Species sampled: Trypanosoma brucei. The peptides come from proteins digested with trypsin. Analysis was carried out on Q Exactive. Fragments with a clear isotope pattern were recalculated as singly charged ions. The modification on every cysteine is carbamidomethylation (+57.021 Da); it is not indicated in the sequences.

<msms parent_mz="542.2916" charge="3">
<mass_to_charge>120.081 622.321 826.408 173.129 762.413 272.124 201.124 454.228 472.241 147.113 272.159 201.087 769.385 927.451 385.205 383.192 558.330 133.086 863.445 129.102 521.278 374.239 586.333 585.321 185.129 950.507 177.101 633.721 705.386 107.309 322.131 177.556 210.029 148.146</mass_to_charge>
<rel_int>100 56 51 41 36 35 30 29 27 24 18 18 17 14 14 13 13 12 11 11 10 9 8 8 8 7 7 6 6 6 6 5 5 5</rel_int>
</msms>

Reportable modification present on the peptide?
Yes - oxidation on M12.

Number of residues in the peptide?
15 amino acid residues.

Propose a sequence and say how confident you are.
ISLAEALTGFTM(+15.99)NIK
Est. probability: 99%

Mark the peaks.
- 120.081: imm F
- 129.102: y1-H2O
- 147.113: y1
- 173.129: a2
- 185.129: LA internal
- 201.087: AE internal
- 201.124: b2
- 272.124: AEA internal
- 272.159: SLA internal
- 374.239: y3
- 385.205: y6²⁺
- 521.278: y4
- 585.321: b6
- 622.321: y5
- 705.386: y6-CH4SO
- 762.413: y7-CH4SO
- 769.385: y6
- 826.408: y7
- 927.451: y8

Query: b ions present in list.
b2 and b6.

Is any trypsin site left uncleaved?
Zero.

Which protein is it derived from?
Chaperone protein DnaJ, putative (30J2.30, Q585V4), residues 268 to 282.

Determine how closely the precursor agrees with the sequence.
Computed m/z 542.2920, giving -0.8 ppm error.